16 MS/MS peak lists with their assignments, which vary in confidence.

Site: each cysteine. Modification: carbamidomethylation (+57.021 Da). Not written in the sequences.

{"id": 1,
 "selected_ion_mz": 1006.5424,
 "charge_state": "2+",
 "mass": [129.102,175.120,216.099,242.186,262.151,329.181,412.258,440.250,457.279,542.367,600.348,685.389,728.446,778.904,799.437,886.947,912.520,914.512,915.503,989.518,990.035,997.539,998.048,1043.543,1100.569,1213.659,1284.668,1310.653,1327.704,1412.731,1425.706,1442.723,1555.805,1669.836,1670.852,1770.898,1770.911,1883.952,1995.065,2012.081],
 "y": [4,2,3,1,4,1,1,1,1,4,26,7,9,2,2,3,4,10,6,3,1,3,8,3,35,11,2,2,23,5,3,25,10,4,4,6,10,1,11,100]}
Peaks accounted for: 175.120 is y1, 216.099 is int. TN, 242.186 is b2, 262.151 is y2, 329.181 is int. LTN, 440.250 is b4-NH3, 457.279 is b4, 600.348 is y5, 685.389 is b6, 728.446 is y6, 799.437 is b7, 912.520 is b8, 914.512 is y8, 997.539 is parent-H2O++, 998.048 is parent-NH3++, 1043.543 is y9, 1100.569 is y10, 1213.659 is y11, 1284.668 is b12, 1310.653 is y12-NH3, 1327.704 is y12, 1412.731 is b13, 1425.706 is y13-NH3, 1442.723 is y13, 1555.805 is y14, 1669.836 is y15, 1670.852 is y15 isotope, 1770.898 is y16, 1883.952 is y17, 2012.081 is parent
Top hit: KLTNLDNLGEGEKPQLSR (99%)
Modified residues: none
Matched intensity: 88%
From protein: 28 kDa heat- and acid-stable phosphoprotein (LOC113491958, A0A7E5V9P2)
Protein's organism: Trichoplusia ni
Observed mass: 2011.070 Da

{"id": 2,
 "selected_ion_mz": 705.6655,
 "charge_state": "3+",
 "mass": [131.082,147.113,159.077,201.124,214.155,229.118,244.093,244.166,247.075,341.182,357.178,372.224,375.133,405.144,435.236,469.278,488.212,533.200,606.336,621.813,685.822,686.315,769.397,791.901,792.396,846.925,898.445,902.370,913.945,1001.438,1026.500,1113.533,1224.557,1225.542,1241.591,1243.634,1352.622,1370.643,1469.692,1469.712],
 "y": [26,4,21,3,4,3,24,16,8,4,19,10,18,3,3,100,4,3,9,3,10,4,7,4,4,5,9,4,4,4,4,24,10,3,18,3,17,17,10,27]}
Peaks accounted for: 131.082 is a2, 147.113 is y1, 159.077 is b2, 201.124 is int. VE-CO, 229.118 is int. VE, 244.093 is int. DQ, 247.075 is int. MD, 357.178 is int. DQI, 372.224 is y3, 375.133 is int. MDQ, 405.144 is b4, 469.278 is y4, 533.200 is b5, 606.336 is y5, 685.822 is y11++, 769.397 is y6, 791.901 is y13++, 792.396 is y13++ isotope, 846.925 is y14-H2O++, 898.445 is y7, 1026.500 is y8, 1113.533 is y9, 1224.557 is y10-NH3, 1241.591 is y10, 1352.622 is y11-H2O, 1370.643 is y11, 1469.692 is y12
Top hit: SAMDQIVEQSQEYHPPQK (99%)
Modified residues: none
Matched intensity: 83%
From protein: Alpha-mannosidase (LOC113499077, A0A7E5W3N8)
Protein's organism: Trichoplusia ni
Observed mass: 2113.975 Da

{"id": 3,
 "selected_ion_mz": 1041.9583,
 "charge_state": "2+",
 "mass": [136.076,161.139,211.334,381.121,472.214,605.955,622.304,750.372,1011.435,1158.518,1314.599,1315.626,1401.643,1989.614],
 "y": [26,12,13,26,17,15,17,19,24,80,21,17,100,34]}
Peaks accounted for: 136.076 is Y immonium, 381.121 is int. YGC, 622.304 is y6, 750.372 is y7, 1011.435 is y9, 1158.518 is y10, 1314.599 is y12, 1401.643 is y13
Top hit: TTYGCVSGVFTCQTTDASK (90%)
Modified residues: only the fixed ones
Matched intensity: 74%
From protein: TD and POZ domain-containing protein 5-like (LOC113494595, A0A7E5VKI1)
Protein's organism: Trichoplusia ni
Observed mass: 2081.902 Da

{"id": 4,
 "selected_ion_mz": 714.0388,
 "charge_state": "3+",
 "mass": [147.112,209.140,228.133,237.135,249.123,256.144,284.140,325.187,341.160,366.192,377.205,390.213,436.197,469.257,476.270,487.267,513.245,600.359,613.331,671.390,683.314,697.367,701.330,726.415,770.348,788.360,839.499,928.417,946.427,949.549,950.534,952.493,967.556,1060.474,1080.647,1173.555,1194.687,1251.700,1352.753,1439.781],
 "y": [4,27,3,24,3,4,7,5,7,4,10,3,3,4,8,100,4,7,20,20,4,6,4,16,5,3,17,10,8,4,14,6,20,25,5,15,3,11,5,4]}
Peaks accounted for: 147.112 is y1, 209.140 is a2, 228.133 is int. NI, 237.135 is b2, 366.192 is b3-H2O, 377.205 is y3, 436.197 is b8-H2O++, 476.270 is y4, 513.245 is b4, 613.331 is y5, 683.314 is b6-H2O, 701.330 is b6, 726.415 is y6, 770.348 is b7-H2O, 788.360 is b7, 839.499 is y7, 928.417 is b9-H2O, 946.427 is b9, 949.549 is y8-H2O, 950.534 is y8-NH3, 952.493 is y17++, 967.556 is y8, 1060.474 is b10, 1080.647 is y9, 1173.555 is b11, 1194.687 is y10, 1251.700 is y11, 1352.753 is y12, 1439.781 is y13
Top hit: HVFESTSTGNIQLLHVTEK (99%)
Modified residues: none
Matched intensity: 63%
From protein: ER membrane protein complex subunit 1 (LOC113496338, A0A7E5VSR4)
Protein's organism: Trichoplusia ni
Observed mass: 2139.095 Da

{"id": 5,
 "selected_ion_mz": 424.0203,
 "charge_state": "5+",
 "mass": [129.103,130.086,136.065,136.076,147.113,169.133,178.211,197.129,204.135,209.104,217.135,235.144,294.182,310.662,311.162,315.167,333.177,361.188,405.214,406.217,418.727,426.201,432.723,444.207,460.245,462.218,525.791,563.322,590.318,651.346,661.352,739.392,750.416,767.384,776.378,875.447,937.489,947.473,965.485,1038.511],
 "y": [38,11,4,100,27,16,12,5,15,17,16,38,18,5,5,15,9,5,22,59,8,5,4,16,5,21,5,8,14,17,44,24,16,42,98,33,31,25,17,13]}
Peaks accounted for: 129.103 is y1-H2O, 130.086 is y1-NH3, 136.076 is Y immonium, 147.113 is y1, 204.135 is y2, 209.104 is b2, 310.662 is b6++, 315.167 is y3-H2O, 333.177 is y3, 432.723 is b8++, 444.207 is y4-H2O, 462.218 is y4, 590.318 is y5, 661.352 is y6, 739.392 is a7, 767.384 is b7, 776.378 is y7, 875.447 is y8, 937.489 is a9, 947.473 is b9-H2O, 965.485 is b9, 1038.511 is y9
Top hit: HAGKEPFPTIYVDAKEEGK (99%)
Modified residues: none
Matched intensity: 70%
From protein: Asparagine--tRNA ligase, cytoplasmic (LOC113503013, A0A7E5WIQ6)
Protein's organism: Trichoplusia ni
Observed mass: 2115.065 Da

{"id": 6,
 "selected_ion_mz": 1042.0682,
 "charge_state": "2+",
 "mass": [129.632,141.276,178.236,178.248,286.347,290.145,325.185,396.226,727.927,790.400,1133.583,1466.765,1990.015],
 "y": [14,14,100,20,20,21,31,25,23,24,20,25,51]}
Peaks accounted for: 396.226 is b4, 790.400 is y7
Top hit: APLNILESISVGVLDSDNVK (60%)
Observed mass: 2082.122 Da

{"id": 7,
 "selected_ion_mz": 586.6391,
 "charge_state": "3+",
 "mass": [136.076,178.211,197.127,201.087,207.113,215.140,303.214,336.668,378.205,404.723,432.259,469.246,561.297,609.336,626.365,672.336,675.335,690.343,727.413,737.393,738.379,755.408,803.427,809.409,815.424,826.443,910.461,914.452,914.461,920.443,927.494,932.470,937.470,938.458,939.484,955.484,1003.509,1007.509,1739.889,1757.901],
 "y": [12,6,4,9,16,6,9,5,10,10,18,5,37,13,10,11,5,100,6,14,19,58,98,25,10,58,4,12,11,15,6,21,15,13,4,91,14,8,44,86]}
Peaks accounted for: 201.087 is int. EA, 303.214 is y2, 336.668 is y5-H2O++, 378.205 is b6++, 404.723 is b7-H2O++, 432.259 is y3, 469.246 is b8-H2O++, 561.297 is y4, 609.336 is b5-NH3, 626.365 is b5, 672.336 is y5-H2O, 690.343 is y5, 727.413 is a6, 737.393 is b6-H2O, 738.379 is b6-NH3, 755.408 is b6, 803.427 is y6, 809.409 is b7-NH3, 815.424 is y13++, 826.443 is b7, 914.461 is y7-H2O, 927.494 is a8, 932.470 is y7, 937.470 is b8-H2O, 938.458 is b8-NH3, 955.484 is b8, 1003.509 is y8, 1757.901 is parent
Top hit: QLRDLEAELEEERK (99%)
Modified residues: none
Matched intensity: 85%
From protein: Myosin heavy chain, non-muscle isoform X1 (LOC113492215, A0A7E5VAS2)
Protein's organism: Trichoplusia ni
Observed mass: 1756.895 Da

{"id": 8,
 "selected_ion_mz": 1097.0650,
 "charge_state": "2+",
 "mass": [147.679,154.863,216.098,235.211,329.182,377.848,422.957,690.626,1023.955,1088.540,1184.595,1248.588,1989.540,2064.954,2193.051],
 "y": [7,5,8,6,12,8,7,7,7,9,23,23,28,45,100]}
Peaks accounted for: 216.098 is b2, 329.182 is b3, 1088.540 is parent-NH3++, 1184.595 is y10-CH4SO, 1248.588 is y10
Top hit: TNLIINYLPQTM[Oxidation]TQEEIR (60%)
Observed mass: 2192.115 Da

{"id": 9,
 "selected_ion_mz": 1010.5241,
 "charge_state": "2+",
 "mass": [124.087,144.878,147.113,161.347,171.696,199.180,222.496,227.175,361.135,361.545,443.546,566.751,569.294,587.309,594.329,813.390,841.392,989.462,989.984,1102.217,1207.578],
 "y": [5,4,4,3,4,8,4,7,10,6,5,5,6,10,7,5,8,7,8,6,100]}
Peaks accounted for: 147.113 is y1, 199.180 is a2, 227.175 is b2, 361.135 is int. TGSD, 569.294 is b6-H2O, 587.309 is b6, 594.329 is y5, 1207.578 is y10
Top hit: IITGSDLLPQECVNLYGK (90%)
Modified residues: only the fixed ones
Matched intensity: 68%
From protein: Uncharacterized protein LOC113505076 (LOC113505076, A0A7E5WT99)
Protein's organism: Trichoplusia ni
Observed mass: 2019.034 Da

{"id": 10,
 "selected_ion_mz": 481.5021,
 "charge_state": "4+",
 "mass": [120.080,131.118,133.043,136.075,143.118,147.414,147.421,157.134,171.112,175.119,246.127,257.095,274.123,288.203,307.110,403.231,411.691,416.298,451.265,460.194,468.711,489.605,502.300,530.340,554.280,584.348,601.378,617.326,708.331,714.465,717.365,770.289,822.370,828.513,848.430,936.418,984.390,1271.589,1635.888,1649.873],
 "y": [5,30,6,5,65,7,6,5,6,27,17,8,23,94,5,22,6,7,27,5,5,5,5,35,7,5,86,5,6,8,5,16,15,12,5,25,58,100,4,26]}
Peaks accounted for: 133.043 is C(cam) immonium, 175.119 is y1, 246.127 is a2, 274.123 is b2, 416.298 is y3, 530.340 is y4, 584.348 is y5-NH3, 601.378 is y5, 714.465 is y6, 828.513 is y7, 1649.873 is y15
Top hit: LCPSHADSLNNLANIKR (90%)
Modified residues: only the fixed ones
Matched intensity: 31%
Observed mass: 1921.979 Da

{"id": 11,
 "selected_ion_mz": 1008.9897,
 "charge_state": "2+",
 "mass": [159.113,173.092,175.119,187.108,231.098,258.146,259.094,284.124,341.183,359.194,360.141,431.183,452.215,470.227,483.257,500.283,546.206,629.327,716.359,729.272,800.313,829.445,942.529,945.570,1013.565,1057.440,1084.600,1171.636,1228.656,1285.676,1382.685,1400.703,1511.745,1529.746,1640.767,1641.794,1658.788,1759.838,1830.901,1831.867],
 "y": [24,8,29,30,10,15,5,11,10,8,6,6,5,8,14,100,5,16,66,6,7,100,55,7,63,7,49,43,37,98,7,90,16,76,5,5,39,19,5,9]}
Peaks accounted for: 159.113 is a2, 173.092 is int. AT, 175.119 is y1, 187.108 is b2, 231.098 is int. TE, 258.146 is b3, 259.094 is int. EE, 341.183 is b4-H2O, 359.194 is b4, 360.141 is int. TEE, 470.227 is b5-H2O, 483.257 is y4-NH3, 500.283 is y4, 629.327 is y5, 716.359 is y6, 829.445 is y7, 942.529 is y8, 1013.565 is y9, 1057.440 is b12-H2O, 1084.600 is y10, 1171.636 is y11, 1228.656 is y12, 1285.676 is y13, 1382.685 is y14-H2O, 1400.703 is y14, 1511.745 is y15-H2O, 1529.746 is y15, 1640.767 is y16-H2O, 1658.788 is y16, 1759.838 is y17
Top hit: SVATEEDGGSAAILSEPLDR (99%)
Modified residues: none
Matched intensity: 94%
From protein: Peroxisomal N(1)-acetyl-spermine/spermidine oxidase-like (LOC113493827, A0A7E5VH54)
Protein's organism: Trichoplusia ni
Observed mass: 2015.965 Da

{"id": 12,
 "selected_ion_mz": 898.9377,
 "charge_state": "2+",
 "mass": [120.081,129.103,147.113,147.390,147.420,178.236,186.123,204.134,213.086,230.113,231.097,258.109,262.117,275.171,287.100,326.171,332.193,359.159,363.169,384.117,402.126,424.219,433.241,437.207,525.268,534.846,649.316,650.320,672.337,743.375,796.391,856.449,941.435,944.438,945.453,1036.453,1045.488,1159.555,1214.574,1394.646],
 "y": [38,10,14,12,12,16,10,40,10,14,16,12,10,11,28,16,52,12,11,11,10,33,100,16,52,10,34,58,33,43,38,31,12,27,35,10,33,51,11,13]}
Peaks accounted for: 120.081 is F immonium, 129.103 is y1-H2O, 147.113 is y1, 326.171 is b3, 359.159 is int. TEQ, 363.169 is int. FTN, 424.219 is y3, 437.207 is b4-H2O, 525.268 is y4, 672.337 is y5, 743.375 is y6, 856.449 is y7
Top hit: [Gln->pyro-Glu]-QLTEQTQELAFTNYK (99%)
Modified residues: cyclisation to pyroglutamate on the N-terminus
Matched intensity: 31%
Observed mass: 1795.861 Da

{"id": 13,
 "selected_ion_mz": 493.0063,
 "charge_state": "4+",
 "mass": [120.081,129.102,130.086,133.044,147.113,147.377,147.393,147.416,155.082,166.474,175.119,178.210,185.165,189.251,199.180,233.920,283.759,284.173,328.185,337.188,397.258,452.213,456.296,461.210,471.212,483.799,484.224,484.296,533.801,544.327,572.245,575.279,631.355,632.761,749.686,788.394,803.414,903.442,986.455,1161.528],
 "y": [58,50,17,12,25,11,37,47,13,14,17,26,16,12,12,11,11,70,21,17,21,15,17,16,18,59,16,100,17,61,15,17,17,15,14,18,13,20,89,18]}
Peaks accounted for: 120.081 is F immonium, 129.102 is y1-H2O, 130.086 is y1-NH3, 147.113 is y1, 284.173 is y2, 328.185 is y5-H2O++, 337.188 is y5++, 397.258 is y3, 452.213 is y7++, 533.801 is b9++, 544.327 is y4, 572.245 is y9-H2O++, 788.394 is y6, 903.442 is b15-NH3++, 1161.528 is y9
Top hit: NKKPQVIEEDDEFLHK (99%)
Modified residues: none
Matched intensity: 41%
From protein: Proline-rich protein PRCC (LOC113496667, A0A7E5VTT3)
Protein's organism: Trichoplusia ni
Observed mass: 1967.996 Da

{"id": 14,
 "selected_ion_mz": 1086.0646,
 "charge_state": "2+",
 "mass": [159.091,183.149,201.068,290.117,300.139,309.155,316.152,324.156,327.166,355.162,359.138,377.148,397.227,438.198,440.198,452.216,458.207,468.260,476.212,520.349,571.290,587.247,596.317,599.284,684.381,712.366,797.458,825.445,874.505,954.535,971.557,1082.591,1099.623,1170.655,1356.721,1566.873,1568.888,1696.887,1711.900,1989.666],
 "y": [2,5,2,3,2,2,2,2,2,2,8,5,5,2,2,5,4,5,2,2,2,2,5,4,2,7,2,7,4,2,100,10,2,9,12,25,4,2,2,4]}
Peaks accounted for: 159.091 is W immonium, 290.117 is b3, 316.152 is int. SVE, 324.156 is int. PPE, 355.162 is int. PEQ, 359.138 is b4-H2O, 377.148 is b4, 397.227 is int. PIW, 452.216 is int. QPPE, 458.207 is b5-H2O, 468.260 is int. PIWA, 476.212 is b5, 520.349 is y4, 587.247 is b6-H2O, 596.317 is int. PIWAQ, 599.284 is int. PPEQF, 712.366 is int. PPEQFL, 874.505 is y7, 954.535 is y8-NH3, 971.557 is y8, 1082.591 is y9-NH3, 1099.623 is y9, 1170.655 is y10, 1356.721 is y11, 1566.873 is y13
Top hit: SAMSVEPIWAQPPEQFLLK (99%)
Modified residues: none
Matched intensity: 85%
From protein: Uncharacterized protein LOC113506598 (LOC113506598, A0A7E5WYH3)
Protein's organism: Trichoplusia ni
Observed mass: 2170.115 Da

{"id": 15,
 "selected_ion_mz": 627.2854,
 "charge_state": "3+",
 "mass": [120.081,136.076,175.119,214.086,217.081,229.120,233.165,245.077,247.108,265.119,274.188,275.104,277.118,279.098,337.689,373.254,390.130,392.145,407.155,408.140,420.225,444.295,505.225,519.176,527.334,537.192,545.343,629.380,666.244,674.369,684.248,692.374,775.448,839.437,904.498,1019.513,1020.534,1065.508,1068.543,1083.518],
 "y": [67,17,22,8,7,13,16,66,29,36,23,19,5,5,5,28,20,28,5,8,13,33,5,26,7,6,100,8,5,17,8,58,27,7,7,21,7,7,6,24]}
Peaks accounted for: 120.081 is F immonium, 136.076 is Y immonium, 175.119 is y1, 217.081 is int. DE-CO, 229.120 is int. ID, 245.077 is int. DE, 265.119 is a2, 274.188 is y2, 275.104 is b2-H2O, 277.118 is int. EF, 279.098 is int. YD, 337.689 is y6-H2O++, 373.254 is y3, 390.130 is b3-H2O, 392.145 is int. DEF, 408.140 is b3, 420.225 is y7++, 444.295 is y4, 519.176 is b4-H2O, 527.334 is y5-H2O, 537.192 is b4, 545.343 is y5, 666.244 is b5-H2O, 674.369 is y6-H2O, 684.248 is b5, 692.374 is y6, 775.448 is y7-CH4SO, 839.437 is y7, 1019.513 is y9-CH4SO, 1065.508 is y9-H2O, 1083.518 is y9
Top hit: EYDEFIDEFM[Oxidation]TAVVR (99%)
Modified residues: oxidation on M10
Matched intensity: 89%
From protein: Malic enzyme (LOC113492630, A0A7E5VCH9)
Protein's organism: Trichoplusia ni
Observed mass: 1878.834 Da

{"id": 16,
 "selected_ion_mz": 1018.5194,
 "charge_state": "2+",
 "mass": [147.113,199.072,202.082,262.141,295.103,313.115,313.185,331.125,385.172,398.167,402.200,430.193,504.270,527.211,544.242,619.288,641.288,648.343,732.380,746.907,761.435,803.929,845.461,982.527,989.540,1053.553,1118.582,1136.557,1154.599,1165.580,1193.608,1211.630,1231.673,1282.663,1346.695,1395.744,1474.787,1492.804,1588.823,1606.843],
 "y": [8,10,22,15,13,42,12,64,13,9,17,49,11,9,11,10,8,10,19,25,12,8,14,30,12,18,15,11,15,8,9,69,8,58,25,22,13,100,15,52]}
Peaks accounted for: 147.113 is y1, 199.072 is b2-H2O, 202.082 is int. SN, 262.141 is y2, 313.115 is b3-H2O, 331.125 is b3, 402.200 is a4, 430.193 is b4, 504.270 is y4, 527.211 is b5-NH3, 544.242 is b5, 619.288 is y5, 641.288 is b6, 732.380 is y6, 746.907 is y14++, 803.929 is y15++, 845.461 is y7, 982.527 is y8, 1053.553 is y9, 1154.599 is y10, 1193.608 is y11-H2O, 1211.630 is y11, 1282.663 is y12, 1395.744 is y13, 1474.787 is y14-H2O, 1492.804 is y14, 1588.823 is y15-H2O, 1606.843 is y15
Top hit: [Acetyl]-SSNVNPLAGTAHLLDELDK (99%)
Modified residues: acetylation on the N-terminus
Matched intensity: 83%
From protein: U6 snRNA-associated Sm-like protein LSm1 (LOC113505772, A0A7E5WU71)
Protein's organism: Trichoplusia ni
Observed mass: 2035.024 Da

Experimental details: Species in the dataset: Spodoptera frugiperda and Trichoplusia ni. The proteins were cleaved with trypsin. Where isotope peaks gave a fragment's charge, it was converted to its singly charged m/z.